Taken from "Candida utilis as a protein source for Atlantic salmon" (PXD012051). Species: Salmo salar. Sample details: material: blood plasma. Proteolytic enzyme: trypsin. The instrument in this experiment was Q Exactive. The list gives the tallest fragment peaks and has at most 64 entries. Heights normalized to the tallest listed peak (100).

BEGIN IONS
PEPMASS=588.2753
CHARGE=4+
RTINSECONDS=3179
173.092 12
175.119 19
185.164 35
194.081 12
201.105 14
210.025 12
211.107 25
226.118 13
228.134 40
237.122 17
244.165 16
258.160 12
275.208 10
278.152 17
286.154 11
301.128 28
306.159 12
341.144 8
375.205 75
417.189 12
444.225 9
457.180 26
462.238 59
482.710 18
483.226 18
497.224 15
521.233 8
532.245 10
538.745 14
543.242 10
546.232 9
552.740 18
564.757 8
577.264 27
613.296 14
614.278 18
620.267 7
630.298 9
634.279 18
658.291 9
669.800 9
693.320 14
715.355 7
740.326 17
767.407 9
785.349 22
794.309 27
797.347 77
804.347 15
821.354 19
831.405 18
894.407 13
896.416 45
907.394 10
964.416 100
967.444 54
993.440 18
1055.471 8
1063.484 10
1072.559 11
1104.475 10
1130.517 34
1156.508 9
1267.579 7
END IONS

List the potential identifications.
- VQATYNKDYHYAVGYDSPMK (0.99)

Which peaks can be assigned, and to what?
y7	797.347
y3	375.205
y4	462.238
y9	967.444
y8	896.416
b2	228.134
y10	1130.517
y5	577.264
b2-17	211.107
y2	278.152
y6	740.326
y15(2+)	894.407
y4-18	444.225
int(YNKD)	521.233
y11	1267.579

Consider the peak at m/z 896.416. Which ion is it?
That peak, m/z 896.416, is y8: the last 8 residues (VGYDSPMK), charge 1+.

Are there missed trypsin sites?
1, on the C-terminal side of K7.

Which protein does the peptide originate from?
Heme-binding protein 2 (LOC106600933, A0A1S3R7V2), residues 174 to 193 (not unique: other genes encoding it, 1).

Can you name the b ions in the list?
b2.